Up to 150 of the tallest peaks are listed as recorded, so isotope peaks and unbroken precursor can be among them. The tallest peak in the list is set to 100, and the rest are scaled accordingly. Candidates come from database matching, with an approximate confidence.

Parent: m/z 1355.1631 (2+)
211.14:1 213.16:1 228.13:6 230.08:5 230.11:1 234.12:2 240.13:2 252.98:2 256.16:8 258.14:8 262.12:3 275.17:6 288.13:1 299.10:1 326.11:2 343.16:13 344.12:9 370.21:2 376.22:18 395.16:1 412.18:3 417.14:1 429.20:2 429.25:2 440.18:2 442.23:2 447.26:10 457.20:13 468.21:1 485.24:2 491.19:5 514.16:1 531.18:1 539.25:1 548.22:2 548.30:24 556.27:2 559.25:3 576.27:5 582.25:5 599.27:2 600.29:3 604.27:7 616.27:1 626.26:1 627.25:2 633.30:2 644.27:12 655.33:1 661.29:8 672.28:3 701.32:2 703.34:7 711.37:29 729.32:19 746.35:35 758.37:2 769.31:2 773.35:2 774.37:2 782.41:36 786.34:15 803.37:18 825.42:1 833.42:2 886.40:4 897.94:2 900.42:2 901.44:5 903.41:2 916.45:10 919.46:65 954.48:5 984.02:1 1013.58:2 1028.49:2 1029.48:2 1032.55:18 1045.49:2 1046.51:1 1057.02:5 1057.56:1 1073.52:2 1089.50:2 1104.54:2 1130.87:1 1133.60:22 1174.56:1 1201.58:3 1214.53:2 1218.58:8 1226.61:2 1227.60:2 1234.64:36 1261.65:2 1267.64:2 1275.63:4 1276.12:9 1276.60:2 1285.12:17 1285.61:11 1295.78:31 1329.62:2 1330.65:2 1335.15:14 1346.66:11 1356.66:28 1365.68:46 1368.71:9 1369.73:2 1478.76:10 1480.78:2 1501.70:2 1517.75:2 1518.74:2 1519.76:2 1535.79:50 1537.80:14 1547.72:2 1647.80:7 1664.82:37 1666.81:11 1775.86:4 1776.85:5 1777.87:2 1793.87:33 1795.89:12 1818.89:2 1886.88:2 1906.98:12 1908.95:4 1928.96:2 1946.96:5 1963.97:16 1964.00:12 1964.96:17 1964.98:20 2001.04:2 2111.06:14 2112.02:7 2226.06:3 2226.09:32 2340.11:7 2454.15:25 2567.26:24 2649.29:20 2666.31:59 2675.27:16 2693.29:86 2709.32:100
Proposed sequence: [Carbamyl]-VINDNFGLEEGLMTTIHAYTATQK
Est. probability: 50%
Alternatives: none found
Marked peaks:
| m/z | ion |
|---|---|
| 228.13 | internal-IN |
| 230.08 | internal-ND |
| 230.11 | internal-TQ |
| 234.12 | internal-NF-CO |
| 256.16 | b2 |
| 258.14 | y2-NH3 |
| 262.12 | internal-NF |
| 275.17 | y2 |
| 343.16 | internal-IND |
| 344.12 | internal-NDN |
| 370.21 | b3 |
| 376.22 | y3 |
| 429.20 | internal-GLEE |
| 429.25 | y4-H2O |
| 447.26 | y4 |
| 457.20 | internal-INDN |
| 468.21 | b4-NH3 |
| 485.24 | b4 |
| 491.19 | internal-NDNF |
| 548.30 | y5 |
| 582.25 | b5-NH3 |
| 599.27 | b5 |
| 711.37 | y6 |
| 729.32 | b6-NH3 |
| 746.35 | b6 |
| 782.41 | y7 |
| 786.34 | b7-NH3 |
| 803.37 | b7 |
| 901.44 | y8-H2O |
| 916.45 | b8 |
| 919.46 | y8 |
| 1032.55 | y9 |
| 1045.49 | b9 |
| 1104.54 | y20-NH3²⁺ |
| 1133.60 | y10 |
| 1174.56 | b10 |
| 1214.53 | b11-NH3 |
| 1218.58 | y22-H2O²⁺ |
| 1227.60 | y22²⁺ |
| 1234.64 | y11 |
| 1275.63 | y23-NH3²⁺ |
| 1346.66 | parent-NH3²⁺ |
| 1365.68 | y12 |
| 1478.76 | y13 |
| 1517.75 | y14-H2O |
| 1535.79 | y14 |
| 1647.80 | y15-NH3 |
| 1664.82 | y15 |
| 1775.86 | y16-H2O |
| 1776.85 | y16-NH3 |
| 1793.87 | y16 |
| 1906.98 | y17 |
| 1946.96 | y18-NH3 |
| 1963.97 | y18 |
| 1964.96 | y18 iso1 |
| 1964.98 | y18 iso1 |
| 2111.06 | y19 |
| 2340.11 | y21 |
| 2454.15 | y22 |
| 2567.26 | y23 |
| 2709.32 | parent |

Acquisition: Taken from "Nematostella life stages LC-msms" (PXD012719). Organism(s): Nematostella vectensis. Digestion was done with trypsin. Measurements were performed with Q Exactive as the instrument. Peaks come from MaxQuant's processed lists, in which most multiply charged fragments are given as 1+.